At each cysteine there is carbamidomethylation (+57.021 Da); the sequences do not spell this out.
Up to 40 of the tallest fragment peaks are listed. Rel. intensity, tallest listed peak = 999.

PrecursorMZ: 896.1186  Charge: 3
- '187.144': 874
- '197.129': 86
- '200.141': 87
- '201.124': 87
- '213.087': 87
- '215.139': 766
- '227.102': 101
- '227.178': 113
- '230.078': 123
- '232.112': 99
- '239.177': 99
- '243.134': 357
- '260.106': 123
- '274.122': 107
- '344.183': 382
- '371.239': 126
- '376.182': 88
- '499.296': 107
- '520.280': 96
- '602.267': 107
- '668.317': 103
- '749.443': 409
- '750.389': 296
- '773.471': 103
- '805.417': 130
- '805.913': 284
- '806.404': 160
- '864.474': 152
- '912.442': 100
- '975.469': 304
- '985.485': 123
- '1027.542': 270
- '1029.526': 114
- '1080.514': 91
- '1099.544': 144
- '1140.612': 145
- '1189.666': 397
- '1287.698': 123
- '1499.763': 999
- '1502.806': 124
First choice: TLELCVDNLQPDFLYDHIQPVR isolated at M+1 (prob. 0.90)
PTMs: only the fixed ones; Calculated mass: 2684.3268 Da; Share of listed intensity explained: 72%; Source protein: Transformation/transcription domain-associated protein (TRRAP, Q9Y4A5); Neutral mass: 2685.334 Da (M+1 peak); Stretches of unproven order: T1-L2, L4-V6, D7-Q10, P11-D12, H17-I18, P20-R22
Annotated peaks:
a2: 187.144
b2-H2O: 197.129
internal-PD: 213.087
b2: 215.139
internal-DN: 230.078
internal-CV-CO: 232.112
internal-LE: 243.134
internal-CV: 260.106
internal-LC: 274.122
b3: 344.183
y3: 371.239
y4: 499.296
y6: 749.443
y12^2: 750.389
y13-H2O^2: 805.417
y13-NH3^2: 805.913
y7: 864.474
y16^2: 985.485
y8: 1027.542
y9: 1140.612
y10: 1287.698
y12: 1499.763

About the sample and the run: The material is from Homo sapiens. Experimental condition: material: colon mucosa biopsy; clinical group: rheumatoid arthritis, gastrointestinal healthy; method: label-free LC-MS/MS, Q Exactive Plus, positive DDA. The enzyme used for digestion was trypsin. Spectra were acquired by HCD fragmentation.